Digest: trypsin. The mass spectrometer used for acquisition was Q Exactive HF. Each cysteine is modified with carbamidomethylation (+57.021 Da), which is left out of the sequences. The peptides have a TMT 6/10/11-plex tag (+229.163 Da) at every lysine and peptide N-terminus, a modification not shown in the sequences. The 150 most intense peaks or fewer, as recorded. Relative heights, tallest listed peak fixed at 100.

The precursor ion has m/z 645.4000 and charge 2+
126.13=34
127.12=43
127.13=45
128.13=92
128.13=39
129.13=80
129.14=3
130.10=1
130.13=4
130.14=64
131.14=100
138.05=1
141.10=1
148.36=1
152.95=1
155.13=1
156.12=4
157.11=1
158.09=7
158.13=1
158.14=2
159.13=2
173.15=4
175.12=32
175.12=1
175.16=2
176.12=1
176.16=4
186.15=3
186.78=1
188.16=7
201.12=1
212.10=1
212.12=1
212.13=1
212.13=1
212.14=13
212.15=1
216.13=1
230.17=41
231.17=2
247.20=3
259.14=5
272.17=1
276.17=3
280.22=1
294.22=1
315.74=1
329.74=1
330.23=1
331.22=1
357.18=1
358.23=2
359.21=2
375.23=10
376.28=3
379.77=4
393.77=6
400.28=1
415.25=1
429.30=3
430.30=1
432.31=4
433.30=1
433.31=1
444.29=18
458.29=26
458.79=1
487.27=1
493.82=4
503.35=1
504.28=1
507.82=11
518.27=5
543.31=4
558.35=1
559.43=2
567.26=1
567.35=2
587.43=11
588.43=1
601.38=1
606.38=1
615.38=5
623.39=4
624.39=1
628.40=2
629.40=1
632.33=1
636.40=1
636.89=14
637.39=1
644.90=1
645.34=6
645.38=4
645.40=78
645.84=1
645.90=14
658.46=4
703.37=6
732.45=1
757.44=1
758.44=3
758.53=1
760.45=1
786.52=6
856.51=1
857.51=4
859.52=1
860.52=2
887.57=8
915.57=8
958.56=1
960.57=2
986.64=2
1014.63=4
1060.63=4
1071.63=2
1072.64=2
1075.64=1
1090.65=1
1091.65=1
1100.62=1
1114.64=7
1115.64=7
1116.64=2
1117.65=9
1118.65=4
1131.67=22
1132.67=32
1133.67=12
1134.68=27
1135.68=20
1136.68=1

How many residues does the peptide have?
A total of 7 residues.

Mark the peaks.
175.12 (y1 +R), 276.17 (y2 +T), 375.23 (y3 +V), 504.28 (y4 +E), 632.33 (y5 +Q), 703.37 (y6 +A), 587.43 (b1 +K), 658.46 (b2 +A), 786.52 (b3 +Q), 915.57 (b4 +E), 458.29 (b4^2), 1014.63 (b5 +V), 507.82 (b5^2), 558.35 (b6^2 +T), 157.11 (y1-H2O), 158.09 (y1-NH3), 259.14 (y2-NH3), 559.43 (a1), 758.53 (a3), 887.57 (a4), 986.64 (a5), 636.40 (precursor-H2O^2), 636.89 (precursor-NH3^2), 645.40 (precursor^2), 357.18 (internal-QEV), 230.17 (whole tag), 126.13 (reporter), 127.12 (reporter), 127.13 (reporter), 128.13 (reporter), 128.13 (reporter), 129.13 (reporter), 129.14 (reporter), 130.13 (reporter), 130.14 (reporter), 131.14 (reporter), 176.12 (y1 M+1), 231.17 (whole tag M+1), 458.79 (b4^2 M+1), 588.43 (b1 M+1), 637.39 (precursor-NH3^2 M+1), 645.90 (precursor^2 M+1)

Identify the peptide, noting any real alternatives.
KAQEVTR
Certainty: almost certain
Other candidates: none close